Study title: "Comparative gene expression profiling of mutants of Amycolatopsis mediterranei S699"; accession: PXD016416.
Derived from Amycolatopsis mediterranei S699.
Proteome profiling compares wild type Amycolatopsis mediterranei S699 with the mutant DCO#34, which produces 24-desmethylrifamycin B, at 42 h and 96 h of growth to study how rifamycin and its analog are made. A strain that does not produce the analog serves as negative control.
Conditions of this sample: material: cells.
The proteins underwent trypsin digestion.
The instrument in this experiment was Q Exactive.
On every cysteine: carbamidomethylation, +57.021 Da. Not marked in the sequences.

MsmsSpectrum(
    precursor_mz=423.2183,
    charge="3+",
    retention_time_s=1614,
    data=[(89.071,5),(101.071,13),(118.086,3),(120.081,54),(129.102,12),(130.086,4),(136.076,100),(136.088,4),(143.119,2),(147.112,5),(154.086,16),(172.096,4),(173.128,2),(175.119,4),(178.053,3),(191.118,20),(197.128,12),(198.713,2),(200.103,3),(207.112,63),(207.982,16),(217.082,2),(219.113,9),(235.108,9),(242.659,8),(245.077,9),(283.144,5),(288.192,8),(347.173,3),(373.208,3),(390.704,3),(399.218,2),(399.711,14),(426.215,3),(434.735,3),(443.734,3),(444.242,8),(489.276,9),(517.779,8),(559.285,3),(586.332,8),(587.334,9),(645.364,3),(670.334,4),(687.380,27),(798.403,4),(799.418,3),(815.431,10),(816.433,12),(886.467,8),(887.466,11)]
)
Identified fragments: 101.071 is Q immonium; 120.081 is F immonium; 129.102 is y1-18; 130.086 is y1-17; 136.076 is Y immonium; 147.112 is y1; 191.118 is int FA-28; 200.103 is int AQ; 207.112 is a2; 219.113 is int FA; 235.108 is b2; 347.173 is int FAQ; 373.208 is y3; 399.218 is y7-18^2+; 399.711 is y7-17^2+; 434.735 is y8-18^2+; 443.734 is y8^2+; 586.332 is y5; 687.380 is y6; 798.403 is y7-17; 815.431 is y7; 886.467 is y8
Ranking:
- AYFAQTGRPEK (confidence 0.99)
PTMs: none
Elemental formula: C57H86N16O17
Error: -2.1 ppm
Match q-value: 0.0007
Organism: Amycolatopsis mediterranei
Observed mass: 1266.633 Da